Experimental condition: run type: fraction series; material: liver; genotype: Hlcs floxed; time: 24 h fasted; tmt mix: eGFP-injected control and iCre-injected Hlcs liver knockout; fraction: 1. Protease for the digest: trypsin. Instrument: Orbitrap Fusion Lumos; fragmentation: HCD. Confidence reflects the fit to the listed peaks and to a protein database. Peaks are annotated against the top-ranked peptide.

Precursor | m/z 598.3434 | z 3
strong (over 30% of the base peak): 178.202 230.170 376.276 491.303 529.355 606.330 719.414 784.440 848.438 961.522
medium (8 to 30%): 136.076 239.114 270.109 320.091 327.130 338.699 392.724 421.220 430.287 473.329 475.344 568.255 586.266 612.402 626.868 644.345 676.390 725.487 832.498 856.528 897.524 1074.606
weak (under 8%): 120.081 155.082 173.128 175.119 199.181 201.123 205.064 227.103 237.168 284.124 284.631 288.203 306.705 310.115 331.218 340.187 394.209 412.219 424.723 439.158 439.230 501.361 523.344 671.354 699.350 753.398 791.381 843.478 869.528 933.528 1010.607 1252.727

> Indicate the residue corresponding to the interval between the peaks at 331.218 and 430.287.
The residue matching the gap of 99.069 is valine (V), residue mass 99.068.

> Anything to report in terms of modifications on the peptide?
Yes. To report: a TMT 6/10/11-plex tag on the N-terminus, oxidation on M4 and a TMT 6/10/11-plex tag on K12.

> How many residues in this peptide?
The peptide has 12 residues.

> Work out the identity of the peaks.
y1 at 376.28 | y2 at 491.30 | y3 at 606.33 | y4 at 719.41 | y5 at 832.50 | b1 at 331.22 | b2 at 430.29 | b3 at 529.36 | b4 at 676.39 | b6 at 848.44 | b7 at 961.52 | b8 at 1074.61 | b6-CH4SO at 784.44 | b7-CH4SO at 897.52 | b8-CH4SO at 1010.61 | a3 at 501.36 | a7 at 933.53 | internal M(ox)G at 205.06 | internal M(ox)GD at 320.09 | cleaved tag at 230.17

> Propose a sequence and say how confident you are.
(tmt)-TVVM(ox)GDLLIDDK(tmt)
ID confidence: firm
Could also be: none found

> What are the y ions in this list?
y1, y2, y3, y4 and y5.

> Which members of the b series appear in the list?
b1, b2, b3, b4, b6, b7 and b8.

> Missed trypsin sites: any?
No, none.

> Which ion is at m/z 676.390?
Peak m/z 676.390 -> b4: the first 4 residues (TVVM), charge 1+.